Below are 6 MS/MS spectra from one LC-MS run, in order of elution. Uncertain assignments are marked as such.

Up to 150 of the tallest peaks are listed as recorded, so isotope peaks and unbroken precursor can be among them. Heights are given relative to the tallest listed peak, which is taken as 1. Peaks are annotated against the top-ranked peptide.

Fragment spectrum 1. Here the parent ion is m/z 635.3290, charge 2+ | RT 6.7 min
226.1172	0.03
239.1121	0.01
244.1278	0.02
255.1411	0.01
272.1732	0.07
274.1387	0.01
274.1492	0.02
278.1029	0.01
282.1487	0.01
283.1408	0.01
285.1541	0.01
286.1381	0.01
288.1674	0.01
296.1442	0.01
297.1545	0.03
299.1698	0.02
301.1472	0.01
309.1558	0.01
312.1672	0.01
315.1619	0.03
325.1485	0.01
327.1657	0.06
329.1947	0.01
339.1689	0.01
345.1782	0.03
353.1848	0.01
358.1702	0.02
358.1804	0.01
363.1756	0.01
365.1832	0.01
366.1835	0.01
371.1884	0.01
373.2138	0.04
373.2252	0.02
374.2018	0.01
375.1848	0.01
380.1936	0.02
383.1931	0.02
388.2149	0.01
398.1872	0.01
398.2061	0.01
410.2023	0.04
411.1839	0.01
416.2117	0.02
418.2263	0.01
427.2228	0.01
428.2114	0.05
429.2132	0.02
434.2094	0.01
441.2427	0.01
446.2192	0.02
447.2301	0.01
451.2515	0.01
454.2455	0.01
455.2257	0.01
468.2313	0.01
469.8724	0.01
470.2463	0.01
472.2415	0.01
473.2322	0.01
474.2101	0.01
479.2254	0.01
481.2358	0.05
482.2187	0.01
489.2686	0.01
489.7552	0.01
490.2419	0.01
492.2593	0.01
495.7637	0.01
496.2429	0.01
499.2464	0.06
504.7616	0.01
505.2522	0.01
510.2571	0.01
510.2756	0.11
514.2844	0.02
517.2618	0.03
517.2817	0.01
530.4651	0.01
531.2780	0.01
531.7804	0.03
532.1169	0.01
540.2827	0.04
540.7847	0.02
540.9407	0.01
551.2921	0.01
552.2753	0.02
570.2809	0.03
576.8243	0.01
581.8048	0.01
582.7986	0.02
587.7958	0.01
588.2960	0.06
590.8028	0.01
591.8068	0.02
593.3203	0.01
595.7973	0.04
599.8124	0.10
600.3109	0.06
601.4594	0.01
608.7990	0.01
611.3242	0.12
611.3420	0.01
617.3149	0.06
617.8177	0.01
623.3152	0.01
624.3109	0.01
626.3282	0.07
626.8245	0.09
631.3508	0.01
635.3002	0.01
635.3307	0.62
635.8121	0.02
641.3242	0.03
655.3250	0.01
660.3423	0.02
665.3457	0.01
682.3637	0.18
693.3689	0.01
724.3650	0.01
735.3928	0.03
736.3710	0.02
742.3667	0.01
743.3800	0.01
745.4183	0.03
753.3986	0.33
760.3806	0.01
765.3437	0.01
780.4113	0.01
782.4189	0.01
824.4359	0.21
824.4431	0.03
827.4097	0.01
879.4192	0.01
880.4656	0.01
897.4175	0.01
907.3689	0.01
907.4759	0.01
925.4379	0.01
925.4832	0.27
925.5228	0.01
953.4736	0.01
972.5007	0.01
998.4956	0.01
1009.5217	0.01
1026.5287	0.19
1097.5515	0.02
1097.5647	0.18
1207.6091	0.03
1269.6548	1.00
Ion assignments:
m/z 226.1172: b2-H2O
m/z 244.1278: b2
m/z 327.1657: b3-H2O
m/z 345.1782: b3
m/z 365.1832: y3
m/z 455.2257: b4-H2O
m/z 473.2322: b4
m/z 504.7616: y8-H2O++
m/z 505.2522: y8-NH3++
m/z 611.3242: b5-H2O
m/z 624.3109: y5-NH3
m/z 626.3282: parent-H2O++
m/z 626.8245: parent-NH3++
m/z 635.3307: parent++
m/z 641.3242: y5
m/z 780.4113: y6-NH3
m/z 925.4832: y7
m/z 1009.5217: y8-NH3
m/z 1026.5287: y8
m/z 1269.6548: parent
Likeliest peptide: KDTQRIYAM(+15.99)K (0.85); else anything else (0.15)
Molecular formula: C54H92N16O17S
Bonds covered: 5 of 9
Source protein: Serine/threonine-protein kinase SCH9 (SCH9, P11792)
Location: 432-441

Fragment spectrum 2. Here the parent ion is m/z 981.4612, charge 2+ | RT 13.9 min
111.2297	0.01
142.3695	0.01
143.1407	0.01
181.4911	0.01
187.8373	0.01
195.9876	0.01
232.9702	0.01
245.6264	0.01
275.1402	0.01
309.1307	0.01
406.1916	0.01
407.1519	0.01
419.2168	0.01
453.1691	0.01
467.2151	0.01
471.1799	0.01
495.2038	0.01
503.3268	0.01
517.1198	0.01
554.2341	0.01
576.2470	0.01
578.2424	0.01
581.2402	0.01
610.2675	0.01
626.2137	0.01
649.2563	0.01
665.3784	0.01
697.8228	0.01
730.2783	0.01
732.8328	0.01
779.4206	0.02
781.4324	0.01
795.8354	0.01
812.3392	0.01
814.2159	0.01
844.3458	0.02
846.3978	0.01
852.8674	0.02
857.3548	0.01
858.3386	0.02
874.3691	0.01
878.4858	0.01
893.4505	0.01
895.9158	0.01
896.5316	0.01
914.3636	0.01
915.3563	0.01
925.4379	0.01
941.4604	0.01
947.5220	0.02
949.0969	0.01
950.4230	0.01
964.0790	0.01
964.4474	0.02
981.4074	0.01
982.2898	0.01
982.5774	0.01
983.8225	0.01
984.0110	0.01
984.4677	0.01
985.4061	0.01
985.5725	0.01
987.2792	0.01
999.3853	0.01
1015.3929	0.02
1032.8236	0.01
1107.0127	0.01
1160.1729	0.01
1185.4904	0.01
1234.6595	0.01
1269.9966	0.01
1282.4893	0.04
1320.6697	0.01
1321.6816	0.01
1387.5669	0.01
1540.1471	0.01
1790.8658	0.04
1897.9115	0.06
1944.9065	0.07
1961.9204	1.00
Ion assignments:
m/z 309.1307: b3
m/z 467.2151: a4
m/z 495.2038: b4
m/z 665.3784: y5
m/z 779.4206: y6
m/z 895.9158: y15++
m/z 914.3636: b8
m/z 947.5220: y8
m/z 1015.3929: b9
m/z 1320.6697: y12
m/z 1321.6816: y12 isotope
m/z 1790.8658: y15
m/z 1961.9204: parent
Likeliest peptide: NGHWM(+15.99)SQGTPANYELIK (0.60); else anything else (0.40)

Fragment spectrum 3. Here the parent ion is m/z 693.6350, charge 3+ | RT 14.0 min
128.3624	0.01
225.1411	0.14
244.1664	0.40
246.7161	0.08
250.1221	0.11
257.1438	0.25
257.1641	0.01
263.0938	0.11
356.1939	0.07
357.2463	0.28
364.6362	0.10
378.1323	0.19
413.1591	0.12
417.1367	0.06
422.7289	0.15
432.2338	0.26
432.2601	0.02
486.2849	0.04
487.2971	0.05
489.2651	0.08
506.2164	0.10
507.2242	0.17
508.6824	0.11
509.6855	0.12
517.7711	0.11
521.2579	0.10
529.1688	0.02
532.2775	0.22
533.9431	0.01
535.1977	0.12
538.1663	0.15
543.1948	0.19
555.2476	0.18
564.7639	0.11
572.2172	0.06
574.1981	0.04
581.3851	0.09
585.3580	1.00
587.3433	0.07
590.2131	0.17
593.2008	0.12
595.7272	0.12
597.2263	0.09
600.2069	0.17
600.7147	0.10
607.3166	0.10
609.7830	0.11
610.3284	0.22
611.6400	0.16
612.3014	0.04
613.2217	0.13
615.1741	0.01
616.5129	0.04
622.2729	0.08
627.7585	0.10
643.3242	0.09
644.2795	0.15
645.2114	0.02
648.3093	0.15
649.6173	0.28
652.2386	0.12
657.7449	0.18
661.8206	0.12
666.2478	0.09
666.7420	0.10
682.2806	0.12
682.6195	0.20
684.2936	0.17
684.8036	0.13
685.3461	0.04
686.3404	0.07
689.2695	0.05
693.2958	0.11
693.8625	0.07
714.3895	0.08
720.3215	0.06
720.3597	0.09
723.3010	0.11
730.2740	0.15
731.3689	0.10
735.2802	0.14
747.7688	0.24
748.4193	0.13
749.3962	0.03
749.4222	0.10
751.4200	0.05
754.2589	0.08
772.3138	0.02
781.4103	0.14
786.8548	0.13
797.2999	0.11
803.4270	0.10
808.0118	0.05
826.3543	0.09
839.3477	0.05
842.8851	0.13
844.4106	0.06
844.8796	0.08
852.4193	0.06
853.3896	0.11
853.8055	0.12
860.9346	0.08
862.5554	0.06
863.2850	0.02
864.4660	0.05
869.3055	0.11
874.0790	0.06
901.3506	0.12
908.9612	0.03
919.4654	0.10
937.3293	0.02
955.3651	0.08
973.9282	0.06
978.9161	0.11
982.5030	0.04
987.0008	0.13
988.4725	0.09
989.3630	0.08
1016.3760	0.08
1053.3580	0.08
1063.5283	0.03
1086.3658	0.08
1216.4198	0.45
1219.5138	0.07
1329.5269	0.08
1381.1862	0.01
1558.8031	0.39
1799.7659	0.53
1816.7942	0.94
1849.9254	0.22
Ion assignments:
m/z 244.1664: y2
m/z 357.2463: y3
m/z 378.1323: b3
m/z 422.7289: y7-H2O++
m/z 486.2849: y4
m/z 508.6824: b8++
m/z 532.2775: y9++
m/z 543.1948: b9-H2O++
m/z 585.3580: y5
m/z 600.2069: b10-H2O++
m/z 666.2478: b11++
m/z 747.7688: b12++
m/z 748.4193: y6
m/z 749.4222: y6 isotope
m/z 786.8548: y13++
m/z 797.2999: b13++
m/z 842.8851: y14-NH3++
m/z 869.3055: b7-H2O
m/z 973.9282: y16-NH3++
m/z 1016.3760: b8
m/z 1063.5283: y9
m/z 1086.3658: b9-NH3
m/z 1799.7659: y15-NH3
m/z 1816.7942: y15
Likeliest peptide: DFDENHEESNNYVEIPK (0.99)
Molecular formula: C89H127N23O35
Bonds covered: 9 of 16
Source protein: Low-affinity glucose transporter HXT4 (HXT4, P32467)
Location: 46-62

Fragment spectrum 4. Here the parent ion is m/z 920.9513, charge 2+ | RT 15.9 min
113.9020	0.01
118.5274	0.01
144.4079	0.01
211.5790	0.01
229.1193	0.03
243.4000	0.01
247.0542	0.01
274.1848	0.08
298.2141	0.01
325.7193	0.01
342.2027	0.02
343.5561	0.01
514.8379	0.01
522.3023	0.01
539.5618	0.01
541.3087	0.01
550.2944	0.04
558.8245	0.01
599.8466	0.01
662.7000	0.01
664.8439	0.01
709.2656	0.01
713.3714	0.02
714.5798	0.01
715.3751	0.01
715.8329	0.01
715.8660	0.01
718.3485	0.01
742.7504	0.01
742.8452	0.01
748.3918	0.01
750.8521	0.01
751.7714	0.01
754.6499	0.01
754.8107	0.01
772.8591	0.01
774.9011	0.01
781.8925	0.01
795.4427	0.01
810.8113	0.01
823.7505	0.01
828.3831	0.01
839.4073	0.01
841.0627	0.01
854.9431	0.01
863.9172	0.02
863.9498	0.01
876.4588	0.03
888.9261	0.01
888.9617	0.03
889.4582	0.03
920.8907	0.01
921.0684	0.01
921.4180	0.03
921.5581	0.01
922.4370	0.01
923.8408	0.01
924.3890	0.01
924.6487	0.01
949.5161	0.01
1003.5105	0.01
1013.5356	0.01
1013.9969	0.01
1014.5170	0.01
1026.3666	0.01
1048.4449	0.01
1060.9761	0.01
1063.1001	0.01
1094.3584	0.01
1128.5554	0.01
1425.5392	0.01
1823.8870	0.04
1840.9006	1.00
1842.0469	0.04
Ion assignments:
m/z 229.1193: b2
m/z 274.1848: y2
m/z 342.2027: b3
m/z 522.3023: a5
m/z 550.2944: b5
m/z 713.3714: b6
m/z 718.3485: b12-NH3++
m/z 748.3918: y6
m/z 828.3831: b7
m/z 854.9431: y14-NH3++
m/z 876.4588: y7
m/z 949.5161: y8-CH4SO
m/z 1013.5356: y8
m/z 1128.5554: y9
m/z 1840.9006: parent
Likeliest peptide: DLLAHYDHQIVM(+15.99)DVR (0.99)
Molecular formula: C80H125N23O25S
Bonds covered: 8 of 14
Source protein: Iron transport multicopper oxidase FET5 (FET5, P43561)
Location: 335-349

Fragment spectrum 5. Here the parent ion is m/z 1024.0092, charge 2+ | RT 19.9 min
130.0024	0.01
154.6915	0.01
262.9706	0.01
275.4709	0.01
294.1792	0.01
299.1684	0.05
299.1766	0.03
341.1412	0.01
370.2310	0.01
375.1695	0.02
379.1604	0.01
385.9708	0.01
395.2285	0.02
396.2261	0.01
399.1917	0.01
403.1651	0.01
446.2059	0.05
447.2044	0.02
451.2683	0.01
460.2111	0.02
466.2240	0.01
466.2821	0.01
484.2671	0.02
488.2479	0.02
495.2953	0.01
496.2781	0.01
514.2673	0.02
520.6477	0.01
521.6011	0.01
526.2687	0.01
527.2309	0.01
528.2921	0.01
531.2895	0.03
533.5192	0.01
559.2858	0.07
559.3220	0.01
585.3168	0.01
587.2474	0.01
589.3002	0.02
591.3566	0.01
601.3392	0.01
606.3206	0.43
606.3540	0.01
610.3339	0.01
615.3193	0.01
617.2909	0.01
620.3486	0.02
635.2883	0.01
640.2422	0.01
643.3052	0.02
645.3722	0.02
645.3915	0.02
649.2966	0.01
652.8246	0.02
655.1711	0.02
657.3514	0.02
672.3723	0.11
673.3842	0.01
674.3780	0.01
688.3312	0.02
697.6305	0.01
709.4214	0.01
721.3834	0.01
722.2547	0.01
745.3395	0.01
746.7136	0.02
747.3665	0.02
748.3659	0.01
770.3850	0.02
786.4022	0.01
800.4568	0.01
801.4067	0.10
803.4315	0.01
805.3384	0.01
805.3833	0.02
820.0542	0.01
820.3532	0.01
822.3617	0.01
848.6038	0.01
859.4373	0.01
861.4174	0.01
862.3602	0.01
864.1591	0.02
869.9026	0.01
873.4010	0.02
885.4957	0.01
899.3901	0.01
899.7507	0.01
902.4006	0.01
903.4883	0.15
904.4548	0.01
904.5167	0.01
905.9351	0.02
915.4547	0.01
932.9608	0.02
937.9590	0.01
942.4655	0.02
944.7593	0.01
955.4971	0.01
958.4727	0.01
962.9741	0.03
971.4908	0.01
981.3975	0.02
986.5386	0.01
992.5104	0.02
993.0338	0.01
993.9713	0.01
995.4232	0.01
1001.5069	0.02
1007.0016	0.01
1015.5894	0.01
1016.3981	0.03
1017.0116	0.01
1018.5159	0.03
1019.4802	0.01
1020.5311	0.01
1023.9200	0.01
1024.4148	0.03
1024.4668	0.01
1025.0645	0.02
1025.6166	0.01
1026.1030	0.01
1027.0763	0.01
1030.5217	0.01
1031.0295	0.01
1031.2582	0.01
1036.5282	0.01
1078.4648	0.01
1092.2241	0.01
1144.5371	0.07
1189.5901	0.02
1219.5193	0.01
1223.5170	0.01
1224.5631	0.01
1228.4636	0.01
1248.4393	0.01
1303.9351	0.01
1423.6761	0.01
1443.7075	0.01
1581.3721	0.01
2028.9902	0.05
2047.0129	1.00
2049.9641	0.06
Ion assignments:
m/z 294.1792: y2
m/z 299.1684: b3
m/z 375.1695: LNM(+15.99) internal
m/z 395.2285: y3
m/z 446.2059: b4
m/z 488.2479: LNM(+15.99)L internal
m/z 531.2895: a5
m/z 559.2858: b5
m/z 589.3002: y5-NH3
m/z 606.3206: y5
m/z 672.3723: b6
m/z 688.3312: y13++
m/z 801.4067: b7
m/z 885.4957: y8-H2O
m/z 903.4883: y8
m/z 915.4547: b9
m/z 1001.5069: y9-NH3
m/z 1018.5159: y9
m/z 1144.5371: b11
m/z 1189.5901: y11
m/z 1224.5631: b12-NH3
m/z 1423.6761: b14-H2O
m/z 2047.0129: parent
Likeliest peptide: ALNM(+15.99)LLEGGNDPSLPNTFK (0.99)
Molecular formula: C89H143N23O30S
Bonds covered: 12 of 18
Source protein: Serine/threonine-protein kinase TOR1 (TOR1, P35169)
Location: 1623-1641

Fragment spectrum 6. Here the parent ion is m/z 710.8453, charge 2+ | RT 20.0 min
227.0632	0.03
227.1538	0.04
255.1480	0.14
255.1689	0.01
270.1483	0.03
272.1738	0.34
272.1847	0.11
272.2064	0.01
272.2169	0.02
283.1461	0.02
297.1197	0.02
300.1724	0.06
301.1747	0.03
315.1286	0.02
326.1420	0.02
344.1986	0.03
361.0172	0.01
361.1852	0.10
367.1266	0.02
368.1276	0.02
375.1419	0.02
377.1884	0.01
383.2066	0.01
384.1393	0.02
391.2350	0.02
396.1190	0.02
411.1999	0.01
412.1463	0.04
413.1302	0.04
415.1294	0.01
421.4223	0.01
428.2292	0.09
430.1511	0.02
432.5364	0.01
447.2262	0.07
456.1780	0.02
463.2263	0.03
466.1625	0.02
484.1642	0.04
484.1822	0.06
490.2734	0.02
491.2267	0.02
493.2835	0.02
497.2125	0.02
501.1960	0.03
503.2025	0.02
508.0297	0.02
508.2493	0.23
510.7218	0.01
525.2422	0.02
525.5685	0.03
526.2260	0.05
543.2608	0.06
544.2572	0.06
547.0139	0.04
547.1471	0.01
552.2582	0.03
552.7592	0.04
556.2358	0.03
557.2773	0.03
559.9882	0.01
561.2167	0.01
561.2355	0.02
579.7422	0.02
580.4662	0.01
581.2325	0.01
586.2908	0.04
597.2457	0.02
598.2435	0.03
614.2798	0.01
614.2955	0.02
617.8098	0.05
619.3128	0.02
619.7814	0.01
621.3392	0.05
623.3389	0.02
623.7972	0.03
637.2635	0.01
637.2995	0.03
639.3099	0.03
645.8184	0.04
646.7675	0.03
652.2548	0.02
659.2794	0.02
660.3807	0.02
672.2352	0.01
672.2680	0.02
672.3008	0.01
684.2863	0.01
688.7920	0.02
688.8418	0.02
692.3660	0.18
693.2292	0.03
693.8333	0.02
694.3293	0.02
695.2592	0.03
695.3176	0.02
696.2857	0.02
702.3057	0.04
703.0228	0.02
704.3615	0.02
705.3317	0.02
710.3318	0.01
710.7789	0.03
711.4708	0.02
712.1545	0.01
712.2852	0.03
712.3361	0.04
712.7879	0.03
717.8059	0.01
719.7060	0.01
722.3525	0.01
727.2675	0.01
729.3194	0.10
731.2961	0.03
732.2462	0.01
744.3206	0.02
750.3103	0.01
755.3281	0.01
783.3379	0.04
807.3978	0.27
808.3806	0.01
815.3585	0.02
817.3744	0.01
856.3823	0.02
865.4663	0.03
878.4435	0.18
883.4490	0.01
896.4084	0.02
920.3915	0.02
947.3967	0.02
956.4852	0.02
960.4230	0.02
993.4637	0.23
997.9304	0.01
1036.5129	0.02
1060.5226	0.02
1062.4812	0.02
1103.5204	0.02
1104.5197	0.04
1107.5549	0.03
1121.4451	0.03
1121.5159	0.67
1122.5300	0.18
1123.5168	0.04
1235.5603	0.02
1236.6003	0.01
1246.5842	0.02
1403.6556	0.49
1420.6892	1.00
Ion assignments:
m/z 272.1738: a2
m/z 300.1724: b2
m/z 315.1286: QDA internal
m/z 361.1852: y3
m/z 411.1999: b3-NH3
m/z 428.2292: b3
m/z 447.2262: DALF internal
m/z 491.2267: y4-NH3
m/z 508.2493: y4
m/z 525.2422: b4-H2O
m/z 526.2260: b4-NH3
m/z 543.2608: b4
m/z 552.2582: y10-H2O++
m/z 552.7592: y10-NH3++
m/z 614.2955: b5
m/z 617.8098: y11++
m/z 621.3392: y5
m/z 692.3660: y6
m/z 729.3194: b6
m/z 783.3379: b7-NH3
m/z 807.3978: y7
m/z 878.4435: y8
m/z 896.4084: b8-NH3
m/z 993.4637: y9
m/z 1060.5226: b9
m/z 1103.5204: y10-H2O
m/z 1104.5197: y10-NH3
m/z 1121.5159: y10
m/z 1246.5842: b11
m/z 1420.6892: parent
Likeliest peptide: WIQDADALFGER (0.99)
Molecular formula: C64H93N17O20
Bonds covered: 10 of 11
Source protein: Ribonucleoside-diphosphate reductase small chain 1 (RNR2, P09938)
Location: 220-231

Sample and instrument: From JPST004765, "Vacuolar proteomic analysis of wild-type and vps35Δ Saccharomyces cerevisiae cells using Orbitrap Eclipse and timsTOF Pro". Species: Saccharomyces cerevisiae. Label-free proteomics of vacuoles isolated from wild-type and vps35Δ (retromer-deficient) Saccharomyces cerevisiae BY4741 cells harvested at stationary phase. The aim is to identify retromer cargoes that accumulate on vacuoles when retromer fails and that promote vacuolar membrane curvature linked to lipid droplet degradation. Conditions of this sample: strain: BY4741; material: isolated vacuoles; genotype: wild type; time: stationary phase. Digestion: trypsin.